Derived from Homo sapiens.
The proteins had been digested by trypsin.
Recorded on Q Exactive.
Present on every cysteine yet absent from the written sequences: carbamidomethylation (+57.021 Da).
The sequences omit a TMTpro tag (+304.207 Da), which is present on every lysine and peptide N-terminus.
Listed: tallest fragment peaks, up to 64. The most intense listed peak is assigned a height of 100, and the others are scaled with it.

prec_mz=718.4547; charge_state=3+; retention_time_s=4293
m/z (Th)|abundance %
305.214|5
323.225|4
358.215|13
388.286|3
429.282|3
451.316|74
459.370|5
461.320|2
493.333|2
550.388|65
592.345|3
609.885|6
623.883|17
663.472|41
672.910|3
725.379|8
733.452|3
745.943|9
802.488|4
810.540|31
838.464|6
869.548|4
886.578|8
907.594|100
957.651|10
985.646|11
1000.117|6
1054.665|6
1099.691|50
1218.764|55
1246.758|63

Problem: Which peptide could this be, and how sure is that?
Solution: RILQAVNFPFLVK, 99%

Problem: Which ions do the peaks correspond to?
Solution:
451.32: y1
550.39: y2
663.47: y3
810.54: y4
907.59: y5
1054.67: y6
461.32: b1
886.58: b5
985.65: b6
1099.69: b7
1246.76: b8
623.88: b8++
745.94: b10++
802.49: b11++
869.55: b5-NH3
957.65: a6
1218.76: a8
358.22: internal-PFL
305.21: tag ion

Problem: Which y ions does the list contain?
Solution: y1, y2, y3, y4, y5 and y6.

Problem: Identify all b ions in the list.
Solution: b1, b5, b6, b7, b8, b10 and b11.